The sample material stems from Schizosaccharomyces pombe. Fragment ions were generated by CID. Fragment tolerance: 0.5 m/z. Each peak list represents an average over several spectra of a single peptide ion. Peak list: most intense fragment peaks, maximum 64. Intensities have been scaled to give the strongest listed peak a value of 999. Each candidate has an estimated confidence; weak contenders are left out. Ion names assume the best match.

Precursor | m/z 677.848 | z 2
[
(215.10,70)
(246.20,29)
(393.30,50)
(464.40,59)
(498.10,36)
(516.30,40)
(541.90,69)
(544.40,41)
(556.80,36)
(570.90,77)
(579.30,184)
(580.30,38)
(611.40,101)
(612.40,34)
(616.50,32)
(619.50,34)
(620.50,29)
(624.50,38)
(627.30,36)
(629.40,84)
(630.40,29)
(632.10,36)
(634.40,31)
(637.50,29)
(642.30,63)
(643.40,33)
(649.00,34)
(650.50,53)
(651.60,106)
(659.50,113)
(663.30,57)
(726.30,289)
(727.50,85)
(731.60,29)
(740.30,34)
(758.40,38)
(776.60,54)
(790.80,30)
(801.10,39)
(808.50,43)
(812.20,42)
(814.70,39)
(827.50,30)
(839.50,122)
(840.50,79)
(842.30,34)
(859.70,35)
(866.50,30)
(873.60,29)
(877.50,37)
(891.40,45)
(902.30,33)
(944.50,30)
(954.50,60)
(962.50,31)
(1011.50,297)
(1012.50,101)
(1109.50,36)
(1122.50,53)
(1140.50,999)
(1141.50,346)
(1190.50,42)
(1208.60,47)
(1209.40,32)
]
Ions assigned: 1140.50: y10 | 1141.50: y10 iso1 | 1011.50: y9 | 726.30: y6 | 579.30: y5 | 839.50: y7 | 1012.50: y9 iso1 | 611.40: b6-H2O | 629.40: b6 | 840.50: y7 iso1 | 215.10: b2 | 954.50: y8 | 464.40: y4 | 1122.50: y10-H2O | 393.30: y3 | 1208.60: b11 | 891.40: b8 | 1190.50: b11-H2O | 516.30: b5 | 758.40: b7-H2O | 580.30: y5 iso1 | 1109.50: b10 | 627.30: y11^2 | 612.40: b6-H2O iso1 | 1209.40: b11 iso1 | 962.50: b9 | 944.50: b9-H2O | 246.20: y2 | 630.40: b6 iso1
Proposed sequence: TIEGDLFDAFVK
Est. probability: 0.99
Alternatives: none found
Mods: none; Elemental formula: C63H95N13O20; Intensity explained: 68%; Backbone bonds with an ion: 11 of 11; Species: Schizosaccharomyces pombe; Order taken from the database: none